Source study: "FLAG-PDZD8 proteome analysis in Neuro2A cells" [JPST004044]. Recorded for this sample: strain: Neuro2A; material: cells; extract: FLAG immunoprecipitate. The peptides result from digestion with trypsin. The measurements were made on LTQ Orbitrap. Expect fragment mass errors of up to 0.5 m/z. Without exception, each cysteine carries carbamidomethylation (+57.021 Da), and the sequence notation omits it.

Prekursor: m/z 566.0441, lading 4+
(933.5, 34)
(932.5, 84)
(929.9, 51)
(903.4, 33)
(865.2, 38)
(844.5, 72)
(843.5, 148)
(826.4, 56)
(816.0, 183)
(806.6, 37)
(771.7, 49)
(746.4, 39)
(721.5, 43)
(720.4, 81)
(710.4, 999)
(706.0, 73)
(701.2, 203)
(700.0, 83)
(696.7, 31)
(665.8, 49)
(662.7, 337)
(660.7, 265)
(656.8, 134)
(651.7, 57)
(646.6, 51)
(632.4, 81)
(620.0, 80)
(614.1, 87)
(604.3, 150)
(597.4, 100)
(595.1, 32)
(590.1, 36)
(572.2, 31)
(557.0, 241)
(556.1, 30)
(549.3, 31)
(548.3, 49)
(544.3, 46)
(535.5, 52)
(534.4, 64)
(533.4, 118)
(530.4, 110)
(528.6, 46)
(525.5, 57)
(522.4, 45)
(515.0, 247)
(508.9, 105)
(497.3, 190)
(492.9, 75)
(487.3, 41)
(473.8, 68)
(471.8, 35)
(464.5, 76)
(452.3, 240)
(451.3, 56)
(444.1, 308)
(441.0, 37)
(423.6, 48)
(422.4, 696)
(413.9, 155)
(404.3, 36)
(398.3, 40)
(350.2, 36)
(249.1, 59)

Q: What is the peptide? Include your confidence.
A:
* YLKEGEPDHHIVPNVEKEK, 99%

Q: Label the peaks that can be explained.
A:
404.3 y3
533.4 y4
632.4 y5
746.4 y6
843.5 y7
422.4 y7++
471.8 y8++
444.1 y11+++
515.0 y13+++
720.4 b6
932.5 b8
660.7 b11++
826.4 y7-NH3
620.0 y16+++ or b16+++
662.7 y17+++ or b17+++
721.5 b6 13C
844.5 y7 13C
933.5 b8 13C